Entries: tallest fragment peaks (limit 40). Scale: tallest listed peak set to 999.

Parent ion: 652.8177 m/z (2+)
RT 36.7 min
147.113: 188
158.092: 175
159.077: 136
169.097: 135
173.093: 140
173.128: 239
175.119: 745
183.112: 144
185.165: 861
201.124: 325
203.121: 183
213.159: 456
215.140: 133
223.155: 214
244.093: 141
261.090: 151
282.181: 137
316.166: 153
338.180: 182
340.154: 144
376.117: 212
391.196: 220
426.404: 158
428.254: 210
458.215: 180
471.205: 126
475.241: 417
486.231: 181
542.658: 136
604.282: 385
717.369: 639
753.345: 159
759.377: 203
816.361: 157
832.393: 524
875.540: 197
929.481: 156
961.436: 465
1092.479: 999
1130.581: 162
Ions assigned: y1-NH3 = 158.092, y1 = 175.119, a2 = 185.165, b2 = 213.159, internal ME = 261.090, y2 = 338.180, internal MED = 376.117, y3-NH3 = 458.215, y3 = 475.241, y4 = 604.282, y5 = 717.369, y6 = 832.393, y7 = 961.436, y8 = 1092.479
Top candidate: LVMEDIEHYR (near certain, 99%)
Calculated mass: 1303.6231 Da; Intensity explained: 59%; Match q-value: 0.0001; Protein: Septin spn3 (MMYC01_201284, A0A175WFT3); Protein positions: 178-187; Protein's organism: Madurella mycetomatis; Neutral mass: 1303.621 Da; Residues whose order the peaks leave open: L1-V2

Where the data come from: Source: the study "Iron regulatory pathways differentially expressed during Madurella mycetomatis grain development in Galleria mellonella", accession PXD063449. The sample comes from Madurella mycetomatis. enzyme=trypsin. Instrument and fragmentation method: Q Exactive, HCD.